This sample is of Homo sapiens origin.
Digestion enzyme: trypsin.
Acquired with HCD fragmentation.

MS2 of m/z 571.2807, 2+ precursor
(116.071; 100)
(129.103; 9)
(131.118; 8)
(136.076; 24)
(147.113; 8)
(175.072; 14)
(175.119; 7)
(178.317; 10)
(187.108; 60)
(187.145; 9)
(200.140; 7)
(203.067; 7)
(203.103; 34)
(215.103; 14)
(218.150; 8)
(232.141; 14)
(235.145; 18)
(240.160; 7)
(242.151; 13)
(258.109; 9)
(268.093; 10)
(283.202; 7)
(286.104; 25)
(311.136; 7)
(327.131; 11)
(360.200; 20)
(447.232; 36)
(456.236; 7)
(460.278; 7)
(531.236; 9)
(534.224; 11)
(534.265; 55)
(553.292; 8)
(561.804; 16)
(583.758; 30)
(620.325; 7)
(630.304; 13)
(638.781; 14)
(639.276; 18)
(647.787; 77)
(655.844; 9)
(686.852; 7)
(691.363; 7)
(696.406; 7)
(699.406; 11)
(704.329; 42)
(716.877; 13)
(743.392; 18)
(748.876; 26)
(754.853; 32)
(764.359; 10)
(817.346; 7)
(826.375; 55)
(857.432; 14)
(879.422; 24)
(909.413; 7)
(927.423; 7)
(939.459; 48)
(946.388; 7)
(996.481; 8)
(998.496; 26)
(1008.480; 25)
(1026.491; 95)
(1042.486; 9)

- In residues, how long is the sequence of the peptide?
  9 residues.

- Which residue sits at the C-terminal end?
  Proline (P).

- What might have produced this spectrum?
  VYYREDLSP
Confidence: very strong, 98%

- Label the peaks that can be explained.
  116.071: y1
203.103: y2
879.422: y7
1042.486: y8
826.375: b6
939.459: b7
1026.491: b8
1008.480: b8-H2O
235.145: a2
998.496: a8
136.076: immonium Y

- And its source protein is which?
  Nidogen-1 (NID1, P14543), residues 120 to 128.